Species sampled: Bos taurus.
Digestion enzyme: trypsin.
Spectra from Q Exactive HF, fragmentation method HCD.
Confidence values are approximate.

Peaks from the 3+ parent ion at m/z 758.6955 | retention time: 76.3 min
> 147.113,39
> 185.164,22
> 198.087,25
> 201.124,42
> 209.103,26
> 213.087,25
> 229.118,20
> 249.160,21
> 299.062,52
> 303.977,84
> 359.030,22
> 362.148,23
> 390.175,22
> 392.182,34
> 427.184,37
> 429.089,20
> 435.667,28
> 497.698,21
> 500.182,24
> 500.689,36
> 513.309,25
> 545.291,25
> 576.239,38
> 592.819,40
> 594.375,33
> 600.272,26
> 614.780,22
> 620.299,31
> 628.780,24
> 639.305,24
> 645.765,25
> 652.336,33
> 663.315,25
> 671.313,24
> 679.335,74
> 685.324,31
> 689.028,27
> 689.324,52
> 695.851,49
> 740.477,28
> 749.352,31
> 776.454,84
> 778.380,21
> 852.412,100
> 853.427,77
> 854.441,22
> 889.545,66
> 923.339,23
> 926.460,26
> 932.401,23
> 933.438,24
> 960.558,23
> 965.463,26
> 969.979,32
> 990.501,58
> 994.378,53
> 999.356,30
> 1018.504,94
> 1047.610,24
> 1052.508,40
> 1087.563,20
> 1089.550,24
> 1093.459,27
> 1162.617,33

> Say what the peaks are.
y1	147.113
y7	776.454
y8	889.545
y9	960.558
y10	1047.610
y11	1162.617
y16^2+	853.427
y17^2+	933.438
b2	209.103
b7^2+	362.148
b8^2+	435.667
b9	999.356
b9^2+	500.182

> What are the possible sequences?
#1 AHEAC(+57.02)GPM(+15.99)EIDSALSTVQTLK (confidence 0.99)

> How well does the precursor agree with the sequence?
The calculated m/z comes out at 758.6962, for an error of -0.9 ppm.

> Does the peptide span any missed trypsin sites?
No, none.

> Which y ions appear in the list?
y1, y7, y8, y9, y10, y11, y16 and y17.